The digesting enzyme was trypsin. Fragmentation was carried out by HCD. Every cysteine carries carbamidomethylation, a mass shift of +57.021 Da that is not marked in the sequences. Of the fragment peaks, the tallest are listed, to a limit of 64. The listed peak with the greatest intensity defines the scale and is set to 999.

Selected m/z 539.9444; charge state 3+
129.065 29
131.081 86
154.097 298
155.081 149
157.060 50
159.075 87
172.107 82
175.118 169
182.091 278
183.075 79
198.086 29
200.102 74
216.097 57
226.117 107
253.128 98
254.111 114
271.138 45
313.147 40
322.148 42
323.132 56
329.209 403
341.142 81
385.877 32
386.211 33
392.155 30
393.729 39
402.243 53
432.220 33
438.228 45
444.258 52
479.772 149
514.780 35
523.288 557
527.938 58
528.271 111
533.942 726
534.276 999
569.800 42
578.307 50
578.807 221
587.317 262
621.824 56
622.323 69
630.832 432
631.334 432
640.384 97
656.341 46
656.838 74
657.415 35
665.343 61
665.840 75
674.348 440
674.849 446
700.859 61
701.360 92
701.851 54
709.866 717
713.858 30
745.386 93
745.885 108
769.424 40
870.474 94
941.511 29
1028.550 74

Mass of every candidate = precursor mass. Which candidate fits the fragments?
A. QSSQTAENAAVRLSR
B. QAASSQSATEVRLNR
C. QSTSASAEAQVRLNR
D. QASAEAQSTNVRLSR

The answer is B. b and y ions matched in the spectrum: 3 for A, 16 for B, 7 for C and 5 for D.

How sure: confident, 99%
Matched peaks:
precursor-H2O^3 M+1 534.276
precursor-H2O^3 533.942
y13^2 709.866
y9^2 523.288
y12^2 M+1 674.849
y12^2 674.348
y11^2 630.832
y11^2 M+1 631.334
y5^2 329.209
b2-H2O 182.091
y10^2 587.317
y10-NH3^2 578.807
y1 175.118
y8^2 479.772
b3-NH3 254.111
y14^2 M+1 745.885
b3-H2O 253.128
y5-NH3 640.384
y7-NH3 870.474
y14^2 745.386
y13-H2O^2 M+1 701.360
int AS 159.075
int AS-CO 131.081
a2 172.107
b4-NH3 341.142
b2-NH3 183.075
y12-NH3^2 665.840
b2 200.102
y9-NH3 1028.550
y11-NH3^2 622.323
y13-H2O^2 700.859
b13^2 665.343
int SQ 216.097
y11-H2O^2 621.824
y3 402.243
y7^2 444.258
y10-H2O^2 578.307
b3 271.138
y6-NH3 769.424
y6^2 393.729
y5 657.415
int SQ-H2O 198.086
y8-NH3 941.511